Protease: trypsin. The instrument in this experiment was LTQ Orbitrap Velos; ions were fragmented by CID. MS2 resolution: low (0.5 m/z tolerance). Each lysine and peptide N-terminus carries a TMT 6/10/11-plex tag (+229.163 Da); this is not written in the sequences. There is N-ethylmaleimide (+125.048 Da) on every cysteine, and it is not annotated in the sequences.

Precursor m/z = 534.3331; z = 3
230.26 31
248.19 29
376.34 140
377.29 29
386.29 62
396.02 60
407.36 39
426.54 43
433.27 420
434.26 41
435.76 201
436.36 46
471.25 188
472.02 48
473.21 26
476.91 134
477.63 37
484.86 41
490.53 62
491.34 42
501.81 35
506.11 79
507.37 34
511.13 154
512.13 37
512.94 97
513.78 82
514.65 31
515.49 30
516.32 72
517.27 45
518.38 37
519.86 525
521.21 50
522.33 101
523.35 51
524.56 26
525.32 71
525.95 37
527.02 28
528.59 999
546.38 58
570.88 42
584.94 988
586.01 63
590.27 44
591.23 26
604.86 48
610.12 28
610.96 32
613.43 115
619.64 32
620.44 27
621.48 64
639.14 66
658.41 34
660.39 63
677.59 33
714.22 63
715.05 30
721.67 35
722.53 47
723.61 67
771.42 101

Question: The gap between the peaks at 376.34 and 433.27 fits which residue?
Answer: It works out to 56.93, which fits glycine (G) (residue mass 57.02).

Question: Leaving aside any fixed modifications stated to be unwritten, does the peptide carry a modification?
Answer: No, none to report.

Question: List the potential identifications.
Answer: SNNLIVANLGK
Confidence: confident
Close rivals: n/a

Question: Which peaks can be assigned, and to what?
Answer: y1 (376.34) | y2 (433.27) | y3 (546.38) | y4 (660.39) | b4 (658.41) | b5 (771.42) | b6 2+ (435.76) | b7 2+ (471.25) | b9 2+ (584.94) | b10 2+ (613.43) | y1 isotope (377.29) | y2 isotope (434.26)

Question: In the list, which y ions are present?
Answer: y1, y2, y3 and y4.

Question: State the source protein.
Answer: Vacuolar protein sorting 13D (Vps13d, B1ART2), residues 2042 to 2052.

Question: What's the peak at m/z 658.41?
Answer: The ion b4 gives the peak at m/z 658.41; it corresponds to the first 4 residues (SNNL), charge 1+.